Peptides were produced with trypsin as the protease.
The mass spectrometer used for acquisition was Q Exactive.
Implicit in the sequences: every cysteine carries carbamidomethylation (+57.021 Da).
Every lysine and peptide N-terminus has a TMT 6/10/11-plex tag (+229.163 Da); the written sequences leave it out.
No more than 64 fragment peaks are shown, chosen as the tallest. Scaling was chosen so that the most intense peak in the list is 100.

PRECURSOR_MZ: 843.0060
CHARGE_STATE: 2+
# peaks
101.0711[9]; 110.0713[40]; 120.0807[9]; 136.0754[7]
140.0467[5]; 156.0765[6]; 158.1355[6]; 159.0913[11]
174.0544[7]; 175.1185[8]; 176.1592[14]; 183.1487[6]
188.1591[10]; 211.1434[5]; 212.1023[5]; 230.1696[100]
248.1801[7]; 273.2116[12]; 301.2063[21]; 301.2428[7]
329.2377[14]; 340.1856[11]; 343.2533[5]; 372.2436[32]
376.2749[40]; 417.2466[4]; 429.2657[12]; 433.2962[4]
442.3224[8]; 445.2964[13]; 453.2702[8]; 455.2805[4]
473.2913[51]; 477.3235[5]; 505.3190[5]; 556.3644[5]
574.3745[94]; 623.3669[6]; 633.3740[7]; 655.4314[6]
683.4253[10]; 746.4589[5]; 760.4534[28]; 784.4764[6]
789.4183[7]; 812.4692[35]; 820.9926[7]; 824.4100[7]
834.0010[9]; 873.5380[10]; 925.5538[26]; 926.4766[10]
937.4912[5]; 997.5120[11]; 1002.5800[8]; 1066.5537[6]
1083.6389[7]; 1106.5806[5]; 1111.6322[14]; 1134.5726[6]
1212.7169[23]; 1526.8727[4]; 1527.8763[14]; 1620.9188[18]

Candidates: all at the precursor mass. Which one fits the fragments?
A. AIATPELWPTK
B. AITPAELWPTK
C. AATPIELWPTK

Answer: C

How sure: high, 99%
What each peak is: W immonium 159.0913, PI-CO internal 183.1487, PI internal 211.1434, intact tag 230.1696, a1 273.2116, b1 301.2063, PIE internal 340.1856, b2 372.2436, y1 376.2749, a3 445.2964, PIEL internal 453.2702, b3-H2O 455.2805, b3 473.2913, y2 477.3235, y3-H2O 556.3644, y3 574.3745, a5 655.4314, b5 683.4253, y4 760.4534, a6 784.4764, b6 812.4692, p-H2O++ 834.0010, y5 873.5380, b7 925.5538, y6 1002.5800, a8 1083.6389, b8 1111.6322, y8 1212.7169